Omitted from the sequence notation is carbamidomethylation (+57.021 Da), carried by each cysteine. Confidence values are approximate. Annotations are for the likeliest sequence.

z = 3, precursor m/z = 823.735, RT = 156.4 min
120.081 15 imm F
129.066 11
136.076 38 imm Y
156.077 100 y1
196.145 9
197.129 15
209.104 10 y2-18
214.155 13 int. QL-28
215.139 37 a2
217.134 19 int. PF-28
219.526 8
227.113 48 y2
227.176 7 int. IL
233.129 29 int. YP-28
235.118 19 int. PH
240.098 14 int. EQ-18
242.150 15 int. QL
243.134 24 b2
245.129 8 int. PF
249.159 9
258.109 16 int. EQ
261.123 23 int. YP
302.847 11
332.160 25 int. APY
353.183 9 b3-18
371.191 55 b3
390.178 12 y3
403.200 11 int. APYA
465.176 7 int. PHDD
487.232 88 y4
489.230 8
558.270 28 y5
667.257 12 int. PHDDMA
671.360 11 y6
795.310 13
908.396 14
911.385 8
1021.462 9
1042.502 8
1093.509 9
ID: IEQLYPFPHDDMAQILAPYAH
Certainty: probable
Bond coverage: 8 of 20 | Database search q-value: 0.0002 | From protein: 2-oxoglutarate dehydrogenase E1 component (sucA, B4ESQ9) | Measured neutral mass: 2468.183 Da | Order taken from the database: I1-E2, L4-I15

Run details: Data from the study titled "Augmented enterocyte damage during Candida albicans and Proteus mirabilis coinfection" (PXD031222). The study's record names Candida albicans and Proteus mirabilis HI4320. Sample details: strain: HI4320; medium: KBM cell culture medium; treatment: none (unconditioned medium); time: 5 h. Digestion protease: trypsin. The instrument in this experiment was Q Exactive HF.